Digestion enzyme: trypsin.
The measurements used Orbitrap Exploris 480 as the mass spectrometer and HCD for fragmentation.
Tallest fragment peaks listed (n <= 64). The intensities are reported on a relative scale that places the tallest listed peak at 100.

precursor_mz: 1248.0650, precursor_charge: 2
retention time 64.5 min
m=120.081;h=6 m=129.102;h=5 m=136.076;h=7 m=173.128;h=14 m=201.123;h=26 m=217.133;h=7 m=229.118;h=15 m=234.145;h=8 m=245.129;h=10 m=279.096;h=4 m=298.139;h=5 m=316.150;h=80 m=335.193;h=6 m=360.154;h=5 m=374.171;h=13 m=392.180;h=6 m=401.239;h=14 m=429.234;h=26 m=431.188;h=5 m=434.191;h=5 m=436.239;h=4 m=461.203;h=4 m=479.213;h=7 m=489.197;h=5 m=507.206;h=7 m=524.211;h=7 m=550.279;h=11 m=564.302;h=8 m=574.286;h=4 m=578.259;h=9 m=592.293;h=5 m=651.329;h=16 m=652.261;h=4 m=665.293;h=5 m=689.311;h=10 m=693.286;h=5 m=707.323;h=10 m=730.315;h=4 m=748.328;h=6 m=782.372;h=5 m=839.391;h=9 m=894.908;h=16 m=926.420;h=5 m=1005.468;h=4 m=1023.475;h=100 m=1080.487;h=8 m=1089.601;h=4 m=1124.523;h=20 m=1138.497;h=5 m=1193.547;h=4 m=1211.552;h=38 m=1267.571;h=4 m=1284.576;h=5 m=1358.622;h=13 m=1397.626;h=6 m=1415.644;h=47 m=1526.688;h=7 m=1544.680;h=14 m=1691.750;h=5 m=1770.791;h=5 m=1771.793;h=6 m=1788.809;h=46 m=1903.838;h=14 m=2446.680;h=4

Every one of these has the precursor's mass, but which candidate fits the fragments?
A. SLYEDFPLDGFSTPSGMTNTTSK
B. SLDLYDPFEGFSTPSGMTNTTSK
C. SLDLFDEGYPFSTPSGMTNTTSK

B
For the b and y ions, the match counts are 16 for A, 25 for B and 16 for C.

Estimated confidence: 99%
Assigned peaks: 234.145 y2; 335.193 y3; 436.239 y4; 550.279 y5; 651.329 y6; 782.372 y7; 839.391 y8; 926.420 y9; 1023.475 y10; 1124.523 y11; 1211.552 y12; 1358.622 y13; 1415.644 y14; 1544.680 y15; 1691.750 y16; 1788.809 y17; 894.908 y17(2+); 1903.838 y18; 201.123 b2; 316.150 b3; 429.234 b4; 592.293 b5; 707.323 b6; 1080.487 b9; 1284.576 b11; 129.102 y1-18; 1005.468 y10-18; 1193.547 y12-18; 1397.626 y14-18; 1526.688 y15-18; 1770.791 y17-18; 1771.793 y17-17; 298.139 b3-18; 574.286 b5-18; 689.311 b6-18; 173.128 a2; 401.239 a4; 564.302 a5; 217.133 internal-PF-28; 229.118 internal-LD; 245.129 internal-PF; 279.096 internal-YD; 360.154 internal-DPF; 374.171 internal-PFE; 392.180 internal-DLY; 489.197 internal-DPFE; 507.206 internal-DLYD; 578.259 internal-PFEGF; 665.293 internal-PFEGFS; 120.081 imm F; 136.076 imm Y